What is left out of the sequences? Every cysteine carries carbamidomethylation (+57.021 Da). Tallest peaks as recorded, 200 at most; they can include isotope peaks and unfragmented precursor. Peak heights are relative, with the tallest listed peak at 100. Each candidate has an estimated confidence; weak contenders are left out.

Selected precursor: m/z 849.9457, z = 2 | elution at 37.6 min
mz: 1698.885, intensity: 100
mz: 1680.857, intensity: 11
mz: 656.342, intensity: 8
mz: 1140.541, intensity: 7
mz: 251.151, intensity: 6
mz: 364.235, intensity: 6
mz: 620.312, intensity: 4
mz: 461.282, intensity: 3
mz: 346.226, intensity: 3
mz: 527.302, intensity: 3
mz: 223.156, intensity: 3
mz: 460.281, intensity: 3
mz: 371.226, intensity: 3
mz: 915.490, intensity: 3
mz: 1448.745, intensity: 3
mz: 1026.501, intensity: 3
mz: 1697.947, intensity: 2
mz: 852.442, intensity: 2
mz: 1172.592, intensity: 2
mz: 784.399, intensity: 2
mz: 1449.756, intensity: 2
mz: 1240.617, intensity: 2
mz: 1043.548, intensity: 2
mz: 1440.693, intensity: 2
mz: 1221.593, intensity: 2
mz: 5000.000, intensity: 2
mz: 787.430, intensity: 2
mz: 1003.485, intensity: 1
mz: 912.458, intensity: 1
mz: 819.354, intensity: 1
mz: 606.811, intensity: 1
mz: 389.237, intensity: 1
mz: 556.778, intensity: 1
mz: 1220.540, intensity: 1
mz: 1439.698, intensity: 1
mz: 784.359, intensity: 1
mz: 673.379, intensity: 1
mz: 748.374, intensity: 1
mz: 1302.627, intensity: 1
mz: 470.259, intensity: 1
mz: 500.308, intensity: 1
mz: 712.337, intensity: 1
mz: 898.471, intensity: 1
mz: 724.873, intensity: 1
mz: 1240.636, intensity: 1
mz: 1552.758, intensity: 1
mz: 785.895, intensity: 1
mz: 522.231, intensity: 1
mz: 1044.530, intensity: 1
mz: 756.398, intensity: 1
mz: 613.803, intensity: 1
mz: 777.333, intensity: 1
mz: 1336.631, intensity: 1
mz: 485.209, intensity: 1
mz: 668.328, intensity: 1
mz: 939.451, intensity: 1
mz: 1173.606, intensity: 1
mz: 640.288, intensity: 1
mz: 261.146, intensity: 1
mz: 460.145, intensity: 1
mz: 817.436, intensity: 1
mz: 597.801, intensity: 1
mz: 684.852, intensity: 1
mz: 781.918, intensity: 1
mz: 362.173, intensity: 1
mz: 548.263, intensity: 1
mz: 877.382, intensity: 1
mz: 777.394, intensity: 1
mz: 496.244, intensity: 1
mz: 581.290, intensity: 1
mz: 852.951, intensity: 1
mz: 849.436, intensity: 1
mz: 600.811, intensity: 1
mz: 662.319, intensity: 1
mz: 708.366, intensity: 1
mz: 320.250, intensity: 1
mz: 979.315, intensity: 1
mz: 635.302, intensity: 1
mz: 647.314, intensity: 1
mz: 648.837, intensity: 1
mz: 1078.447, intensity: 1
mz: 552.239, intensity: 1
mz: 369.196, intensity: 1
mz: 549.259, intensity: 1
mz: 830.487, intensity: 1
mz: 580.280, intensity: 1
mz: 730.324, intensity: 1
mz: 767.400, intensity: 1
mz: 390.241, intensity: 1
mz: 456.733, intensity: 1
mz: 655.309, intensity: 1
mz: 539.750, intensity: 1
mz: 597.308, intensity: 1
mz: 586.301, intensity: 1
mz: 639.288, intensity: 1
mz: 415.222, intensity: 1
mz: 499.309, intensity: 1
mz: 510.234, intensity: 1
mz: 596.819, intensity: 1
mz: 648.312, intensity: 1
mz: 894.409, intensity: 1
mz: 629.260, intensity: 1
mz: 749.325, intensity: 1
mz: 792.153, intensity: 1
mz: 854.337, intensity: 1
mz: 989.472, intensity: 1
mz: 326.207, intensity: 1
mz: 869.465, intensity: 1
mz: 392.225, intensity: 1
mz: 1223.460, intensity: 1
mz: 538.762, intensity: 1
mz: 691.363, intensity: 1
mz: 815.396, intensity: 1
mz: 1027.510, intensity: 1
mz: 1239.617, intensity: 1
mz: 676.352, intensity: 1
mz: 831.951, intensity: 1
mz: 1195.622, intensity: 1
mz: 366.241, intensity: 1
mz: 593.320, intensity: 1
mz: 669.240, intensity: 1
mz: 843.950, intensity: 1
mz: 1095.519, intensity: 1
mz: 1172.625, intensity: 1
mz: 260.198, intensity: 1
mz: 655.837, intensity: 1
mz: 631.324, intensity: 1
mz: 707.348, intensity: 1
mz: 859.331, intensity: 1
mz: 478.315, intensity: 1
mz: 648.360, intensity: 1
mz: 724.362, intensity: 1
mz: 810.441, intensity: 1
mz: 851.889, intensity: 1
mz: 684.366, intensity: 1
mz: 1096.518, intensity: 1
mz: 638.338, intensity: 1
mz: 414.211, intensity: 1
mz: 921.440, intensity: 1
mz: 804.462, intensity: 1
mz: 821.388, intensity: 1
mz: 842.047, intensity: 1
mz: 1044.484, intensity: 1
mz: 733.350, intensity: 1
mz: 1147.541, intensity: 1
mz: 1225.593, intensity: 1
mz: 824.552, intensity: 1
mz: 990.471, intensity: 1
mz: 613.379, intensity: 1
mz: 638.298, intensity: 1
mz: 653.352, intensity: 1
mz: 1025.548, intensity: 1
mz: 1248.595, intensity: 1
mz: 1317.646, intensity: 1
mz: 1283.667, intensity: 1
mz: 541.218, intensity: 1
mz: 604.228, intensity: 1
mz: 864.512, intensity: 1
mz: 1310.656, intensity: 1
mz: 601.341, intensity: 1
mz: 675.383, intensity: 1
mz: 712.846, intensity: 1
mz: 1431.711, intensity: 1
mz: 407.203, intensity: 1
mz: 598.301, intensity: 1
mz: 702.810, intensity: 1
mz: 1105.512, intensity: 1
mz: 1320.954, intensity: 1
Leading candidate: HLLYEQQNNVAELK
Posterior probability: 99%
Mods: none
Calculated monoisotopic mass: 1697.8737 Da
Bonds covered: 11 of 13
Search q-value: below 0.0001
Neutral mass: 1697.877 Da
Fragment annotation: 260.20 = y2, 389.24 = y3, 460.28 = y4, 787.43 = y7, 915.49 = y8, 1043.55 = y9, 1172.59 = y10, 668.33 = y11^2+, 1448.75 = y12, 724.87 = y12^2+, 251.15 = b2, 364.24 = b3, 527.30 = b4, 656.34 = b5, 784.40 = b6, 912.46 = b7, 456.73 = b7^2+, 1026.50 = b8, 1140.54 = b9, 1239.62 = b10, 620.31 = b10^2+, 1310.66 = b11, 1439.70 = b12, 371.23 = y3-H2O, 898.47 = y8-NH3, 1025.55 = y9-H2O, 1317.65 = y11-H2O, 1431.71 = y12-NH3, 346.23 = b3-H2O, 638.34 = b5-H2O, 1221.59 = b10-H2O, 647.31 = b11-NH3^2+, 223.16 = a2, 1698.89 = precursor, 390.24 = LLY internal, 485.21 = QQNN internal, 1027.51 = b8 iso1, 1440.69 = b12 iso1, 1449.76 = y12 iso1

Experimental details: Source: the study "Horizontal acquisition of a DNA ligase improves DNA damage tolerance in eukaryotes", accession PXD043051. Origin (species): Adineta vaga. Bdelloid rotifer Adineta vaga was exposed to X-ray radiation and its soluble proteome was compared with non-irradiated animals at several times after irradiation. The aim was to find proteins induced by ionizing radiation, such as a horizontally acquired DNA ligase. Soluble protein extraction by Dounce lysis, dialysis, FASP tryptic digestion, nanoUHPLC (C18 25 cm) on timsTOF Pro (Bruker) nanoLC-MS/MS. Conditions of this sample: material: whole animal soluble protein extract. Proteolysis: trypsin. Tandem mass spectra were obtained on timsTOF Pro.